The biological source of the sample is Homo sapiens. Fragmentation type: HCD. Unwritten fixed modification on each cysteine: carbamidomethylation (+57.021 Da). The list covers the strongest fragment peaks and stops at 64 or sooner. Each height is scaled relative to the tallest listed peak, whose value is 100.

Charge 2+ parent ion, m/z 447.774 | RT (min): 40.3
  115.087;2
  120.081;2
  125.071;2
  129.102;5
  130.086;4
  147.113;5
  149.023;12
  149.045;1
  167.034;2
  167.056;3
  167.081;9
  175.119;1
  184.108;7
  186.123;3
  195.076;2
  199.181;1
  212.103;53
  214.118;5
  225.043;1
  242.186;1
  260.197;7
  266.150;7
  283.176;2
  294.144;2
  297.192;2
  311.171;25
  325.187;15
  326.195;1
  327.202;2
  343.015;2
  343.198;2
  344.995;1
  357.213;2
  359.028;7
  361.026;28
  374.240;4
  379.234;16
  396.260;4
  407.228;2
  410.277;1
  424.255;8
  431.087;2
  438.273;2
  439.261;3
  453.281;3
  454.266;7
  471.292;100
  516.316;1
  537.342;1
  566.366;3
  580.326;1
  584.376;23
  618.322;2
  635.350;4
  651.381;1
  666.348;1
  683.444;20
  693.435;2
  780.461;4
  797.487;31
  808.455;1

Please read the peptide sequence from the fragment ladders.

Precursor m/z 447.774, charge 2+, neutral mass 893.533 Da.

y series from the C-terminal end, starting value H2O + H+ (19.018):
y1 147.113: +128.095 = K
y2 260.197: +113.084 = L/I
y3 374.240: +114.043 = N
y4 471.292: +97.052 = P
y5 584.376: +113.084 = L/I
y6 683.444: +99.068 = V
y7 797.487: +114.043 = N
MH+ exceeds the last y ion by 97.05, corresponding to P

b ladder, read from the N-terminal end, beginning with a proton (1.007):
b2 212.103: +211.096 = a gap that may be N + P (this step gives no order)
b3 311.171: +99.068 = V
b4 424.255: +113.084 = L/I
b6 635.350: +211.095 = a gap that may be N + P (this step gives no order)
Last b ion to whole peptide (MH+, less water): 241.18 = a gap that may be K + L/I (this step gives no order)

The spectrum is assigned to PNVIPNLK, calculated mass 893.533 Da. The mass differences alone cannot distinguish L from I.

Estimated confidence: almost certain
Fragment annotation:
- 129.102: y1-H2O
- 130.086: y1-NH3
- 147.113: y1
- 184.108: a2
- 186.123: int(NV-CO)
- 195.076: b2-NH3
- 212.103: b2
- 214.118: int(NV)
- 242.186: y2-H2O
- 260.197: y2
- 283.176: a3
- 294.144: b3-NH3
- 311.171: b3
- 325.187: int(IPN)
- 327.202: int(NVI)
- 357.213: y3-NH3
- 374.240: y3
- 396.260: a4
- 407.228: b4-NH3
- 424.255: b4
- 438.273: int(IPNL)
- 439.261: precursor-NH3++
- 453.281: y4-H2O
- 454.266: y4-NH3
- 471.292: y4
- 584.376: y5
- 618.322: b6-NH3
- 635.350: b6
- 683.444: y6
- 780.461: y7-NH3
- 797.487: y7